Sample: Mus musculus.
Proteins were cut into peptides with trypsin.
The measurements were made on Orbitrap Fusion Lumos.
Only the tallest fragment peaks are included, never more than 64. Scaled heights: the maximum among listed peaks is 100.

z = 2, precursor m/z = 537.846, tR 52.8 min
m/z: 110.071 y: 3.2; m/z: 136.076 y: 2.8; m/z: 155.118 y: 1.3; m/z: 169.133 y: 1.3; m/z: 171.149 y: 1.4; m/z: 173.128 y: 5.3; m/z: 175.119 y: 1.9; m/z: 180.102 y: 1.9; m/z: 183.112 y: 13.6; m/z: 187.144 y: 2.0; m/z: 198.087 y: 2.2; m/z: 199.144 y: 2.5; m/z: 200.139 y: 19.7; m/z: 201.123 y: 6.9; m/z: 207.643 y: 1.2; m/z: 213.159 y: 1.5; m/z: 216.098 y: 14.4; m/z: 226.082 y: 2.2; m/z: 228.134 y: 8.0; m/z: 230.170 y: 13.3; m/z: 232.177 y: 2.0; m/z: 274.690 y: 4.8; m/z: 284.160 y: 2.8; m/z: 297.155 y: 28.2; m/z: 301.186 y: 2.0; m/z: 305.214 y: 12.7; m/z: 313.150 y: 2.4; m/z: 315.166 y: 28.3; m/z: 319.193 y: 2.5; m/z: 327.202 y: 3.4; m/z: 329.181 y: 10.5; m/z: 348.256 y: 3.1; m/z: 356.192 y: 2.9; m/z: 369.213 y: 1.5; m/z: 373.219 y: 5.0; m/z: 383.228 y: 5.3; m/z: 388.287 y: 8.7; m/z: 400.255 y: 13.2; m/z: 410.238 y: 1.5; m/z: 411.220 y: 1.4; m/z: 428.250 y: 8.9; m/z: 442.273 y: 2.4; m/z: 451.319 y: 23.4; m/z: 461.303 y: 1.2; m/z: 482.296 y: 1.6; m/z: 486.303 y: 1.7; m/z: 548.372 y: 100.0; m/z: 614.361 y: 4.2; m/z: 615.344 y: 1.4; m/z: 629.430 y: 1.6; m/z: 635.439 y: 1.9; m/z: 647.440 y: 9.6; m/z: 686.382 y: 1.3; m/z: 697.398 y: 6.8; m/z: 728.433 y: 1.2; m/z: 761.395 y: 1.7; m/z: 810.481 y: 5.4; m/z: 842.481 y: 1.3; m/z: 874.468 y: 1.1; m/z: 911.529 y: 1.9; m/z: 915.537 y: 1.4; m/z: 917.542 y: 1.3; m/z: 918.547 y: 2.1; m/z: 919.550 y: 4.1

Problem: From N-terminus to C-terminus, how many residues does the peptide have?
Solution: The peptide is 7 residues long.

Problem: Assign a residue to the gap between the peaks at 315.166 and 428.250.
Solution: The gap is 113.084, which matches leucine or isoleucine (L/I), residue mass 113.084.

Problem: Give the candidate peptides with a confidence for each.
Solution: VTNIVPK(tmtpro)
Conf.: high, 95%

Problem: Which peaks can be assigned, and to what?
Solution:
m/z 451.319: y1
m/z 548.372: y2
m/z 647.440: y3
m/z 201.123: b2
m/z 315.166: b3
m/z 428.250: b4
m/z 629.430: y3-H2O
m/z 183.112: b2-H2O
m/z 297.155: b3-H2O
m/z 410.238: b4-H2O
m/z 411.220: b4-NH3
m/z 173.128: a2
m/z 400.255: a4
m/z 198.087: TN-H2O internal
m/z 200.139: NI-CO internal
m/z 213.159: IV internal
m/z 216.098: TN internal
m/z 228.134: NI internal
m/z 327.202: NIV internal
m/z 329.181: TNI internal
m/z 305.214: intact tag

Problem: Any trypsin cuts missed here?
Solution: Zero.